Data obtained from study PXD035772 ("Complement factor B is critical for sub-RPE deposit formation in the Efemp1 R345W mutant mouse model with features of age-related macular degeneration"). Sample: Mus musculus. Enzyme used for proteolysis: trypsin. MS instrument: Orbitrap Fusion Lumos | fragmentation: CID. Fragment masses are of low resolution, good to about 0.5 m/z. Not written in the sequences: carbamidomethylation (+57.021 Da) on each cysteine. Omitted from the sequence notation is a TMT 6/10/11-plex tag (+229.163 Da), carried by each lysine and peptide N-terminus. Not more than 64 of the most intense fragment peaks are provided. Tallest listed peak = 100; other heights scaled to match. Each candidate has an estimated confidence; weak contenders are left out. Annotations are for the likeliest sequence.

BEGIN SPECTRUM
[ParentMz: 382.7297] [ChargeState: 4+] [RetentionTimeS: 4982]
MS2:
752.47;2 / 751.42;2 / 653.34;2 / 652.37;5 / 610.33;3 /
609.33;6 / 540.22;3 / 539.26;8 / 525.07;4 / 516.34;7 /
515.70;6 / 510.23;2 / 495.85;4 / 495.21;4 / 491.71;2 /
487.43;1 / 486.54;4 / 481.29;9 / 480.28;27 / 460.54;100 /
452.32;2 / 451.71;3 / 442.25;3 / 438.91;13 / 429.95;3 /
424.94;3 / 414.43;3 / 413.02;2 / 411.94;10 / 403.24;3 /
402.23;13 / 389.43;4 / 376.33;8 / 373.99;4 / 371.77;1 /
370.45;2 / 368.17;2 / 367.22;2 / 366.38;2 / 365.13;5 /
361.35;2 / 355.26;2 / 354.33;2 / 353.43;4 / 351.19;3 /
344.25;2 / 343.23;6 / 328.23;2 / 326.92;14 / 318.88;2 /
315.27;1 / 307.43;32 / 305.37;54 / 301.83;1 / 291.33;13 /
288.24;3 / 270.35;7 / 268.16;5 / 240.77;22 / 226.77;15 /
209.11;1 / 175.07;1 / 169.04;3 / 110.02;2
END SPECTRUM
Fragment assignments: y2+ = 288.24; y3+ = 402.23; y4+ = 539.26; y5+ = 652.37; y5++ = 326.92; y6+ = 751.42; y7++ = 411.94; y8++ = 460.54; y8+++ = 307.43; b1+ = 343.23; b2+ = 480.28; b2++ = 240.77; b3+ = 609.33; b3++ = 305.37; b6++ = 438.91; a2+ = 452.32; y3+ isotope = 403.24; b2+ isotope = 481.29; y4+ isotope = 540.22; b3+ isotope = 610.33; y5+ isotope = 653.34
Interpretation: LHEPAVLHNLR, probability 0.99
Modifications: only the fixed ones | Chemical formula: C66[13C]4H115N20[15N]O17 | Calculated monoisotopic mass: 1526.8884 Da | Mass error: +0.8 ppm | Share of listed intensity explained: 69% | Backbone bonds with an ion: 9 of 10 | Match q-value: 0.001 | Specificity: one end was not made by the enzyme | Stretches of unproven order: L10-R11